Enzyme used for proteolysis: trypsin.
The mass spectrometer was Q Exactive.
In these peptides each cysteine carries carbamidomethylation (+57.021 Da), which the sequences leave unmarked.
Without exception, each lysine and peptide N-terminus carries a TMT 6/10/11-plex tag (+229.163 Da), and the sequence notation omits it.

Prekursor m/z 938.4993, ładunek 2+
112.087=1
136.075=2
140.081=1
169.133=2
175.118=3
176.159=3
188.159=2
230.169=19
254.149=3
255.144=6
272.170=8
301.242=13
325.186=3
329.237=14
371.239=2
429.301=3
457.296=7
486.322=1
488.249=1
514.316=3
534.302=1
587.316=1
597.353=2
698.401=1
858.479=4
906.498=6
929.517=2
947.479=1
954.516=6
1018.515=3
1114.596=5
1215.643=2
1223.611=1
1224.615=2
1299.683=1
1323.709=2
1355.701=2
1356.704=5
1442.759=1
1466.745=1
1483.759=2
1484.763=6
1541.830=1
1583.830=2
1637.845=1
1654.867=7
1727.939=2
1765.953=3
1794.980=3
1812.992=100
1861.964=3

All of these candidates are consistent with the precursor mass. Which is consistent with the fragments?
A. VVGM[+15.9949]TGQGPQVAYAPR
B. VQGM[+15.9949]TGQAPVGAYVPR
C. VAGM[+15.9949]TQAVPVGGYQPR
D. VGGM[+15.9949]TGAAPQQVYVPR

Candidate B. Ion types: b and y; matched: 4 for A, 13 for B, 4 for C and 5 for D.

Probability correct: 0.99
Interpreted peaks: [(175.118, "y1"), (272.170, "y2"), (371.239, "y3"), (534.302, "y4"), (858.479, "y8"), (929.517, "y9"), (1114.596, "y11"), (1215.643, "y12"), (329.237, "b1"), (457.296, "b2"), (514.316, "b3"), (947.479, "b7"), (1018.515, "b8"), (255.144, "y2-17"), (1355.701, "y14-64"), (1483.759, "y15-64"), (597.353, "b4-64"), (698.401, "b5-64"), (954.516, "b8-64"), (301.242, "a1"), (429.301, "a2"), (486.322, "a3"), (906.498, "prec-64^2+"), (254.149, "PVG internal"), (325.186, "APVG internal"), (488.249, "PVGAY internal"), (587.316, "PVGAYV internal"), (112.087, "immonium R-17"), (136.075, "immonium Y"), (230.169, "tag ion")]